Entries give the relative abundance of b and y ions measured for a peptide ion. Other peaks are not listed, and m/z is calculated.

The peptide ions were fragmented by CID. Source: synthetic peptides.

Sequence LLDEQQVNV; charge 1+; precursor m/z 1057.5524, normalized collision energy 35
331.1976,1 (y(3))
342.2024,2 (b(3))
459.2562,4 (y(4))
471.2449,3 (b(4))
587.3148,4 (y(5))
599.3035,9 (b(5))
716.3574,2 (y(6))
727.3621,24 (b(6))
826.4305,100 (b(7))
831.3843,2 (y(7))
940.4734,36 (b(8))
944.4683,1 (y(8))

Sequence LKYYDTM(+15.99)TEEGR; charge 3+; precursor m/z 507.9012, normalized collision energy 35
175.1190,1 (y(1))
181.0951,1 (y(3)^2)
203.1284,1 (b(3)^2)
232.1404,20 (y(2))
242.1863,55 (b(2))
245.6164,1 (y(4)^2)
296.1403,22 (y(5)^2)
342.1736,2 (b(5)^2)
361.1830,98 (y(3))
369.6580,35 (y(6)^2)
392.6974,8 (b(6)^2)
405.2496,12 (b(3))
420.1818,51 (y(7)^2)
466.2151,51 (b(7)^2)
477.6953,38 (y(8)^2)
490.2256,70 (y(4))
516.7390,9 (b(8)^2)
559.2269,11 (y(9)^2)
568.3130,38 (b(4))
581.2603,36 (b(9)^2)
591.2733,100 (y(5))
640.7586,69 (y(10)^2)
645.7816,15 (b(10)^2)
674.2923,2 (b(11)^2)
683.3399,53 (b(5))
704.8061,14 (y(11)^2)
738.3087,7 (y(6))
784.3876,24 (b(6))
839.3564,1 (y(7))
931.4230,12 (b(7))
954.3833,3 (y(8))
1032.4707,3 (b(8))
1117.4467,1 (y(9))
1161.5133,1 (b(9))
1280.5100,1 (y(10))

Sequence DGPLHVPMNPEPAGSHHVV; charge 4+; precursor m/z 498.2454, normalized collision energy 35
164.4290,1 (y(4)^3)
173.0557,2 (b(2))
193.4397,1 (y(5)^3)
212.4468,1 (y(6)^3)
217.1547,1 (y(2))
236.1259,1 (y(7)^3)
246.1399,1 (y(4)^2)
268.4768,1 (y(8)^3)
270.1085,1 (b(3))
289.6559,1 (y(5)^2)
310.1635,3 (b(6)^2)
311.4910,1 (y(9)^3)
318.1666,1 (y(6)^2)
343.8419,60 (y(10)^3)
354.2136,1 (y(3))
358.6899,6 (b(7)^2)
381.8562,14 (y(11)^3)
383.1925,1 (b(4))
402.2116,41 (y(8)^2)
424.2102,13 (b(8)^2)
425.5364,6 (y(12)^3)
457.8873,30 (y(13)^3)
466.7329,9 (y(9)^2)
490.9101,1 (y(14)^3)
491.2725,1 (y(4))
515.2593,100 (y(10)^2)
520.2514,5 (b(5))
529.7581,4 (b(10)^2)
536.5964,6 (y(15)^3)
546.2560,1 (b(16)^3)
572.2807,35 (y(11)^2)
574.2911,7 (y(16)^3)
578.3045,3 (y(5))
591.9424,4 (b(17)^3)
594.2793,10 (b(11)^2)
619.3198,18 (b(6))
625.6492,20 (y(18)^3)
635.3260,4 (y(6))
637.8010,6 (y(12)^2)
678.3243,2 (b(13)^2)
686.3273,17 (y(13)^2)
706.3631,1 (y(7))
716.3726,1 (b(7))
735.8616,1 (y(14)^2)
750.3510,1 (b(15)^2)
803.4158,17 (y(8))
804.3910,8 (y(15)^2)
847.4131,6 (b(8))
887.4099,1 (b(17)^2)
909.4594,1 (y(17)^2)
932.4584,1 (y(9))
937.9702,1 (y(18)^2)
961.4560,7 (b(9))
1029.5112,1 (y(10))
1143.5542,1 (y(11))
1187.5514,1 (b(11))

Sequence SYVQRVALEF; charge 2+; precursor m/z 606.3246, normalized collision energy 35
251.1026,7 (b(2))
295.1288,12 (y(2))
350.1711,4 (b(3))
367.2032,1 (b(6)^2)
402.7218,1 (b(7)^2)
408.2129,15 (y(3))
431.7427,1 (y(7)^2)
459.2638,10 (b(8)^2)
478.2296,2 (b(4))
479.2500,8 (y(4))
481.2769,9 (y(8)^2)
523.7851,100 (b(9)^2)
578.3184,6 (y(5))
634.3307,8 (b(5))
733.3992,17 (b(6))
734.4196,11 (y(6))
804.4363,36 (b(7))
862.4781,8 (y(7))
917.5203,50 (b(8))
961.5466,10 (y(8))
1046.5629,16 (b(9))

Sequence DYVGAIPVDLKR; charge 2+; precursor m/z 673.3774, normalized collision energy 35
279.0975,9 (b(2))
303.2139,1 (y(2))
364.2267,3 (y(6)^2)
378.1660,3 (b(3))
416.2980,6 (y(3))
420.7687,1 (y(7)^2)
435.1874,3 (b(4))
456.2873,1 (y(8)^2)
484.7980,12 (y(9)^2)
506.2245,27 (b(5))
531.3250,3 (y(4))
534.3322,19 (y(10)^2)
615.8639,8 (y(11)^2)
619.3086,22 (b(6))
630.3933,1 (y(5))
716.3614,1 (b(7))
727.4461,100 (y(6))
815.4298,1 (b(8))
840.5302,20 (y(7))
911.5673,5 (y(8))
930.4567,1 (b(9))
968.5887,29 (y(9))
1043.5408,1 (b(10))
1067.6571,3 (y(10))
1171.6357,1 (b(11))

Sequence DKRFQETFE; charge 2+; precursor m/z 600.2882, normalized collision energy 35
244.1292,1 (b(2))
274.1530,1 (b(4)^2)
295.1288,24 (y(2))
338.1823,2 (b(5)^2)
396.1765,6 (y(3))
400.2303,6 (b(3))
402.7036,3 (b(6)^2)
453.2274,11 (b(7)^2)
478.7273,2 (y(7)^2)
525.2191,5 (y(4))
526.7616,46 (b(8)^2)
542.7747,100 (y(8)^2)
547.2987,9 (b(4))
653.2777,2 (y(5))
675.3573,21 (b(5))
800.3461,3 (y(6))
804.3999,33 (b(6))
905.4476,20 (b(7))
956.4472,9 (y(7))
1052.5160,9 (b(8))
1084.5422,1 (y(8))

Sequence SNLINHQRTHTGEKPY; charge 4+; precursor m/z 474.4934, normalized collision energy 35
182.0812,1 (y(1))
202.0822,12 (b(2))
204.1181,1 (y(3)^2)
277.8047,1 (y(7)^3)
279.1339,2 (y(2))
297.1501,1 (y(5)^2)
311.4872,1 (y(8)^3)
315.1663,4 (b(3))
340.1797,1 (b(6)^2)
347.6740,6 (y(6)^2)
401.2110,1 (b(10)^3)
404.2090,1 (b(7)^2)
406.2072,1 (y(10)^3)
407.2289,1 (y(3))
416.2034,1 (y(7)^2)
428.2504,1 (b(4))
434.8936,2 (b(11)^3)
451.8935,3 (y(11)^3)
453.9007,1 (b(12)^3)
482.2596,1 (b(8)^2)
489.9078,25 (y(12)^3)
496.9149,1 (b(13)^3)
527.6025,49 (y(13)^3)
532.7834,1 (b(9)^2)
536.2715,1 (y(4))
539.6132,1 (b(14)^3)
542.2933,1 (b(5))
544.7778,1 (y(9)^2)
565.2971,100 (y(14)^3)
571.9642,2 (b(15)^3)
593.2930,8 (y(5))
601.3129,10 (b(10)^2)
603.3115,14 (y(15)^3)
608.8071,1 (y(10)^2)
651.8367,1 (b(11)^2)
677.3365,1 (y(11)^2)
679.3522,1 (b(6))
680.3475,1 (b(12)^2)
694.3406,1 (y(6))
734.3580,1 (y(12)^2)
790.9000,1 (y(13)^2)
807.4108,1 (b(7))
808.9162,1 (b(14)^2)
831.3995,1 (y(7))
847.4421,1 (y(14)^2)
904.4636,1 (y(15)^2)
932.4472,1 (y(8))
1064.5596,1 (b(9))

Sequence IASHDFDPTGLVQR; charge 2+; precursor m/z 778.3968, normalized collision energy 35
272.1605,1 (b(3))
303.1775,3 (y(2))
385.7296,1 (y(7)^2)
402.2459,5 (y(3))
409.2194,5 (b(4))
442.2009,1 (b(8)^2)
492.7247,1 (b(9)^2)
515.3300,9 (y(4))
521.2354,1 (b(10)^2)
524.2463,14 (b(5))
572.3515,5 (y(5))
574.2908,1 (y(10)^2)
577.7775,1 (b(11)^2)
627.3117,1 (b(12)^2)
642.8202,33 (y(11)^2)
671.3148,13 (b(6))
673.3992,6 (y(6))
686.3362,38 (y(12)^2)
691.3409,1 (b(13)^2)
721.8548,11 (y(13)^2)
770.4519,100 (y(7))
786.3417,25 (b(7))
883.3945,1 (b(8))
885.4789,22 (y(8))
984.4421,2 (b(9))
1032.5472,24 (y(9))
1041.4636,2 (b(10))
1147.5742,27 (y(10))
1154.5476,5 (b(11))
1253.6161,2 (b(12))
1284.6332,2 (y(11))
1371.6652,2 (y(12))
1381.6747,4 (b(13))

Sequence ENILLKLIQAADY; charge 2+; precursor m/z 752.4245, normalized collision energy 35
244.0928,3 (b(2))
297.1081,23 (y(2))
357.1768,4 (b(3))
368.1452,16 (y(3))
439.1823,29 (y(4))
470.2609,2 (b(4))
533.3370,5 (b(9)^2)
567.2409,44 (y(5))
568.8555,2 (b(10)^2)
574.3397,5 (y(10)^2)
583.3450,19 (b(5))
604.3741,28 (b(11)^2)
661.8876,100 (b(12)^2)
680.3250,9 (y(6))
687.9032,2 (y(12)^2)
711.4399,6 (b(6))
793.4091,7 (y(7))
824.5240,8 (b(7))
921.5040,20 (y(8))
937.6081,65 (b(8))
1034.5880,21 (y(9))
1065.6666,50 (b(9))
1136.7037,31 (b(10))
1147.6721,4 (y(10))
1207.7408,33 (b(11))
1260.7562,17 (y(11))

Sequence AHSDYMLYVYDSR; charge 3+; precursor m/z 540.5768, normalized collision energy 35
175.1190,3 (y(1))
189.0926,1 (y(3)^2)
209.1033,1 (b(2))
262.1510,100 (y(2))
270.6243,7 (y(4)^2)
296.1353,1 (b(3))
320.1585,24 (y(5)^2)
353.1367,3 (b(6)^2)
377.1779,24 (y(3))
401.6901,55 (y(6)^2)
409.6787,40 (b(7)^2)
411.1623,4 (b(4))
458.2322,16 (y(7)^2)
491.2104,91 (b(8)^2)
540.7446,1 (b(9)^2)
574.2256,4 (b(5))
622.2762,31 (b(10)^2)
639.3097,55 (y(5))
679.7897,10 (b(11)^2)
705.2661,21 (b(6))
706.3135,6 (y(11)^2)
723.3057,5 (b(12)^2)
774.8430,1 (y(12)^2)
802.3730,33 (y(6))
818.3502,46 (b(7))
915.4570,2 (y(7))
981.4135,43 (b(8))
1080.4819,3 (b(9))

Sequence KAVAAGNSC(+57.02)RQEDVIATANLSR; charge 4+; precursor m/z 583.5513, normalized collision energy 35
175.1190,2 (y(1))
200.1394,1 (b(2))
245.1426,1 (y(4)^2)
262.1510,6 (y(2))
280.6612,1 (y(5)^2)
299.2078,1 (b(3))
306.6768,1 (b(7)^2)
331.1850,3 (y(6)^2)
350.1928,1 (b(8)^2)
366.7036,4 (y(7)^2)
370.2449,2 (b(4))
375.2350,5 (y(3))
381.8611,1 (b(11)^3)
423.2456,6 (y(8)^2)
430.2082,1 (b(9)^2)
441.2820,1 (b(5))
463.2176,9 (b(13)^3)
489.2780,28 (y(4))
491.5987,3 (y(13)^3)
496.2404,13 (b(14)^3)
498.3035,3 (b(6))
508.2587,2 (b(10)^2)
533.9351,27 (b(15)^3)
557.6141,30 (b(16)^3)
560.3151,20 (y(5))
572.2880,14 (b(11)^2)
573.9529,11 (y(15)^3)
591.2967,7 (b(17)^3)
594.8146,3 (y(11)^2)
611.9672,1 (y(16)^3)
612.3464,1 (b(7))
614.9758,4 (b(18)^3)
636.8093,5 (b(12)^2)
654.6534,2 (y(18)^3)
658.8439,1 (y(12)^2)
661.3628,23 (y(6))
678.3325,2 (y(19)^3)
690.6848,22 (b(20)^3)
694.3228,28 (b(13)^2)
699.3784,2 (b(8))
719.6954,11 (b(21)^3)
732.3999,18 (y(7))
736.8944,2 (y(13)^2)
743.8570,100 (b(14)^2)
800.3990,50 (b(15)^2)
835.9176,25 (b(16)^2)
845.4839,3 (y(8))
859.4091,1 (b(9))
860.4258,1 (y(15)^2)
886.4414,6 (b(17)^2)
917.4472,1 (y(16)^2)
921.9600,2 (b(18)^2)
944.5524,1 (y(9))
978.9814,4 (b(19)^2)
1015.5102,1 (b(10))
1102.0479,1 (y(21)^2)
1472.7816,1 (y(13))